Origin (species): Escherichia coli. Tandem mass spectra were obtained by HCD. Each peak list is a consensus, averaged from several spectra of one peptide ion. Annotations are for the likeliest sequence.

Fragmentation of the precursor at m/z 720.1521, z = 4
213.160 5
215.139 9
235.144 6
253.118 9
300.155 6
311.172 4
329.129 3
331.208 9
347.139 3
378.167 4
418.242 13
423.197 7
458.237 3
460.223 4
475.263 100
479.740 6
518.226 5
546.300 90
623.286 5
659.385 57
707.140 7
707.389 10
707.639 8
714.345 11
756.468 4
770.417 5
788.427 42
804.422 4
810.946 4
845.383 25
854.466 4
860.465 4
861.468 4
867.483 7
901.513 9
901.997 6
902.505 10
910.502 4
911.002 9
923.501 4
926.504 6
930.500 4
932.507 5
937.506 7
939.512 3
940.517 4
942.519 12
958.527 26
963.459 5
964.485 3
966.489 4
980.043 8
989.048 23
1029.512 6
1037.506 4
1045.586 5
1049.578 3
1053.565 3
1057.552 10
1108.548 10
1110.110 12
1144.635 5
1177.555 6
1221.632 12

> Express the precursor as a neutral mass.
Subtract 1.00728 from the m/z and multiply the result by 4: 2876.579 Da.

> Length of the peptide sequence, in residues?
30 amino acid residues.

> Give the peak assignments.
331.208: y3+ | 418.242: y4+ | 475.263: y5+ | 546.300: y6+ | 659.385: y7+ | 788.427: y8+ | 901.513: y9+ | 958.527: y10+ | 1144.635: y12+ | 460.223: b5+ | 623.286: b6+ | 1037.506: b11+ | 1108.548: b12+ | 1221.632: b13+ | 810.946: b17++ | 867.483: b18++ | 911.002: b19++ | 989.048: b21++ | 1045.586: b22++ | 1110.110: b23++ | 458.237: y5-NH3+ | 770.417: y8-H2O+ | 940.517: y10-H2O+ | 901.997: b19-H2O++ | 980.043: b21-H2O++ | 300.155: int(GLE) | 347.139: int(GMSA) | 902.505: b19-H2O++ isotope

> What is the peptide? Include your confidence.
* IGMSAYGASKAALKSLALSVGLELAGSGVR, 0.99

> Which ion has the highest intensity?
At m/z 475.263: y5+, corresponding to the last 5 residues (GSGVR), charge 1+.